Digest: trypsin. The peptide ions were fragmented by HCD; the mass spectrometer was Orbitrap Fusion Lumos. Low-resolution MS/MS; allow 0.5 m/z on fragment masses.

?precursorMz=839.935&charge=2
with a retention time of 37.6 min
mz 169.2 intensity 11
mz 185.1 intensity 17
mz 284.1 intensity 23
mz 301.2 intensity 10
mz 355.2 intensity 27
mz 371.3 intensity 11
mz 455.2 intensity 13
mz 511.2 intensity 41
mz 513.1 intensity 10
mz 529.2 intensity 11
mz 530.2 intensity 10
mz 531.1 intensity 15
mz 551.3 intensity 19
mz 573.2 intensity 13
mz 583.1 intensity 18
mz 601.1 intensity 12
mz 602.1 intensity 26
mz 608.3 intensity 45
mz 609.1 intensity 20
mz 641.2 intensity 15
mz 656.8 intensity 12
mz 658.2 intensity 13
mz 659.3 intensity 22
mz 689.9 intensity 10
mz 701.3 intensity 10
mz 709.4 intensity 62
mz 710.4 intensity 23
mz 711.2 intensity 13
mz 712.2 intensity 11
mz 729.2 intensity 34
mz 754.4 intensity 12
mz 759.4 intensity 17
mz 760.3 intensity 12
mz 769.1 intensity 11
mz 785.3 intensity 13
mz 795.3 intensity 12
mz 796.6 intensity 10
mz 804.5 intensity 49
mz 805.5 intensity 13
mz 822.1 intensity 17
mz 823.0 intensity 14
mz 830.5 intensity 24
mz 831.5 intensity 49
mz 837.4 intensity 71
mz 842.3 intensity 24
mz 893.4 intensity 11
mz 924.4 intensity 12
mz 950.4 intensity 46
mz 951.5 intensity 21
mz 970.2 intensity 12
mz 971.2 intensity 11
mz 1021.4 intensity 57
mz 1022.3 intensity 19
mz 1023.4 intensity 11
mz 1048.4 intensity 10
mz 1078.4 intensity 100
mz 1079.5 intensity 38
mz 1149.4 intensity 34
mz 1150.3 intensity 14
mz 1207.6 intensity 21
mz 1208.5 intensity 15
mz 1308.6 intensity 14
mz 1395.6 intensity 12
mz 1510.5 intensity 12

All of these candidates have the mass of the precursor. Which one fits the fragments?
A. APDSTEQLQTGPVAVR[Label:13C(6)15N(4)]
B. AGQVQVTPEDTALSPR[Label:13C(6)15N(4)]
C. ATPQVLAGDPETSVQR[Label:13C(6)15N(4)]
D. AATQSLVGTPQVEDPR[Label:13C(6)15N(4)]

A fits best. Ion types: b and y; matched: 20 for A, 5 for B, 6 for C and 4 for D.

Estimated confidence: near certain, 99%
Fragment ions:
185.1	y1
355.2	y3
551.3	y5
608.3	y6
709.4	y7
837.4	y8
950.4	y9
1078.4	y10
1207.6	y11
1308.6	y12
804.5	y15(2+)
169.2	b2
601.1	b6
729.2	b7
842.3	b8
1395.6	b14
583.1	b6-H2O
573.2	a6
701.3	a7
284.1	y2 or b3
609.1	y6 isotope
710.4	y7 isotope
951.5	y9 isotope
1079.5	y10 isotope